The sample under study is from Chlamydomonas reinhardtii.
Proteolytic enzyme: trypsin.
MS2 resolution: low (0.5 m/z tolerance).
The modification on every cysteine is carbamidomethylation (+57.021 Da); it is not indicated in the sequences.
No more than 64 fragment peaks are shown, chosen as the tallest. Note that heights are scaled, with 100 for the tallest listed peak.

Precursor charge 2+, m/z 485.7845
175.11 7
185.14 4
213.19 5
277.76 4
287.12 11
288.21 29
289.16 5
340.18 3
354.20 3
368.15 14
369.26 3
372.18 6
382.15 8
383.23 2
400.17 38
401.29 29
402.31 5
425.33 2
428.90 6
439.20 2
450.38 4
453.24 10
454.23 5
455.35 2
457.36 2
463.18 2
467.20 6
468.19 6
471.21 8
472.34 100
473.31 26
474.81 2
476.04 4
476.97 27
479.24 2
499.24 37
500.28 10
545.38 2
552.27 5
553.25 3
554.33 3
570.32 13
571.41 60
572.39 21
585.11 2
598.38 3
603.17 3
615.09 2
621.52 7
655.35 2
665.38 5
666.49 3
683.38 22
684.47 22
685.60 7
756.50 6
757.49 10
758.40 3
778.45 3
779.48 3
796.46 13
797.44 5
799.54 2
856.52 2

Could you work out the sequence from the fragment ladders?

Precursor at m/z 485.7845 and 2+, hence neutral mass 969.554 Da.

y-ion ladder, read starting at the C-terminus, from H2O plus a proton (19.018):
y1 175.11: +156.09 = R
y2 288.21: +113.10 = L/I
y3 401.29: +113.08 = L/I
y4 472.34: +71.05 = A
y5 571.41: +99.07 = V
y6 684.47: +113.06 = L/I
y7 799.54: +115.07 = D
y8 856.52: +56.98 = G
Delta (MH+ - last y): 114.04 = maybe N, or G + G

Reading the b ions from the N-terminus, with a proton (1.007) as the start:
b? 287.12: +286.11 = an unresolved gap
b? 400.17: +113.05 = L/I
b? 499.24: +99.07 = V
b? 570.32: +71.08 = A
b? 683.38: +113.06 = L/I
b? 796.46: +113.08 = L/I
The last b ion falls 156.09 short of MH+ minus water, which corresponds to R

Together the steps give (114.04 Da)GDLVALLR, with each open stretch written as its mass. L stands for leucine or isoleucine, which have the same mass.

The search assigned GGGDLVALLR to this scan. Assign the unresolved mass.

Gap 114.04 -> GG (114.043)
Total: 969.561 Da calculated, 969.554 Da from the precursor.

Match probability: 0.99
Marked peaks: 472.34 = y4 | 571.41 = y5 | 400.17 = b5 | 499.24 = b6 | 288.21 = y2 | 401.29 = y3 | 476.97 = prec-H2O 2+ | 473.31 = y4 iso1 | 684.47 = y6 | 683.38 = b8 | 572.39 = y5 iso1 | 796.46 = b9 | 570.32 = b7 | 287.12 = b4 | 500.28 = b6 iso1 | 382.15 = b5-H2O | 175.11 = y1 | 685.60 = y6 iso1 | 372.18 = a5 | 665.38 = b8-H2O | 402.31 = y3 iso1 | 797.44 = b9 iso1 | 552.27 = b7-H2O | 778.45 = b9-H2O | 554.33 = y5-NH3 | 799.54 = y7 | 856.52 = y8 | 655.35 = a8